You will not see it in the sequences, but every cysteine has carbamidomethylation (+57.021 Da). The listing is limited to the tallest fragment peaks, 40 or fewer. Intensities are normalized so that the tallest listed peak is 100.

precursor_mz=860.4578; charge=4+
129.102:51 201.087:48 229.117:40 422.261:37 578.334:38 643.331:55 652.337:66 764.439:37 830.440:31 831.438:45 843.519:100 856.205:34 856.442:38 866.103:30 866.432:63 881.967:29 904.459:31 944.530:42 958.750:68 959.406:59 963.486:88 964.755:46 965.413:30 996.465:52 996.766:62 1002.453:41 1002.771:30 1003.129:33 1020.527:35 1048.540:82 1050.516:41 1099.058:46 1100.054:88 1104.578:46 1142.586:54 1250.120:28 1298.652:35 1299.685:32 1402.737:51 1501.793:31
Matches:
1) KGLFRAAVPSGASTGIYEALELRDGDKQRYLG 90%
Mods: none | Elemental formula: C152H244N44O47 | Explained intensity: 41% | Bond coverage: 7 of 31 | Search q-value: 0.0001 | From protein: Gamma-enolase (ENO2, P09104) | Position in protein: 28-59 | Neutral mass: 3437.802 Da
Labelled peaks: b8++ 422.26, b12++ 578.33, y11-NH3++ 652.34, y6 764.44, b17-NH3++ 830.44, b8 843.52, p-NH3++++ 856.21, y24+++ 866.10, y24+++ 13C 866.43, y16++ 963.49, y18++ 1048.54, y19++ 1099.06, y20++ 1142.59, y23++ 1250.12, y24++ 1298.65

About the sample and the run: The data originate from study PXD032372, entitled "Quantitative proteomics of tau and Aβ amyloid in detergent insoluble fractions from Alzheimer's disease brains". This sample is of Homo sapiens origin. Sample conditions: material: frontal cortex; clinical group: Alzheimer's disease. The protein sample was treated with Lys-N for digestion. Acquisition: HCD on Orbitrap Eclipse.